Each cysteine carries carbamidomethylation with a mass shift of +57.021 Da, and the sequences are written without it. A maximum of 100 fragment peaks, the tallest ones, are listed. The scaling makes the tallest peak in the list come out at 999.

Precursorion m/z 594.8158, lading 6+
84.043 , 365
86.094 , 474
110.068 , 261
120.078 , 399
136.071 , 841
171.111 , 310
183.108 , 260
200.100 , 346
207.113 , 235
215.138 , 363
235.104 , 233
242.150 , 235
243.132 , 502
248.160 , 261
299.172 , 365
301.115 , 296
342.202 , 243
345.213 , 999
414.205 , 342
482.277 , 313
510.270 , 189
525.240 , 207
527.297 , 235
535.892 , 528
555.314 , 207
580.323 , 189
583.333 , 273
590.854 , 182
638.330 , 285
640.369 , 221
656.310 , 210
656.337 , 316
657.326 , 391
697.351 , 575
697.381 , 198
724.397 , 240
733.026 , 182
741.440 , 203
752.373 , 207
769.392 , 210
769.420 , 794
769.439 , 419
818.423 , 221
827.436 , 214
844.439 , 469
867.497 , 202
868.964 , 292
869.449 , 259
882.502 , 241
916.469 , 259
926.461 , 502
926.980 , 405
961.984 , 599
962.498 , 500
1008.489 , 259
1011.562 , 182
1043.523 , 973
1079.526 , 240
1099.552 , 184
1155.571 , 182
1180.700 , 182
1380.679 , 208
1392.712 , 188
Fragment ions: 345.213 [y3+] | 1043.523 [y17++] | 769.420 [b7+] | 961.984 [y16++] | 697.351 [y6+] | 243.132 [b2+] | 926.461 [y15++] | 962.498 [y16++ 13C] | 86.094 [imm(L/I)] | 844.439 [y7+] | 120.078 [imm(F)] | 84.043 [imm(E-H2O)] | 299.172 [internal IGQ] | 215.138 [a2+] | 414.205 [y7-NH3++] | 656.337 [b6+] | 482.277 [y4+] | 171.111 [internal IG] | 301.115 [internal GQD] | 868.964 [y14++] | 638.330 [b6-H2O+] | 583.333 [y5+] | 248.160 [y2+] | 1008.489 [y26+++] | 342.202 [internal DLI] | 882.502 [b8+] | 242.150 [internal IQ] | 818.423 [y13++] | 827.436 [y7-NH3+] | 1380.679 [y11+] | 752.373 [b7-NH3+] | 1180.700 [b11+]
Likeliest peptide: LEIGQDLIQVAVAQYADTVRPEFYFNTHPTK (prob. 99%)
Formula: C163H247N41O49; Calculated mass: 3562.8096 Da; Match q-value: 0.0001; From protein: Collagen alpha-3(VI) chain (COL6A3, P12111); Protein positions: 475-505; Organism: Homo sapiens; Observed mass: 3562.851 Da; Stretches of unproven order: L1-E2, I3-Q5, Q9-A11, V12-Q14, V19-R20, P21-Y24, T30-K31

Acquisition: Organism(s): Homo sapiens. Recorded for this sample: strain: TIG-120; material: dermal fibroblast cells. The digesting enzyme was trypsin. MS used: TripleTOF 5600.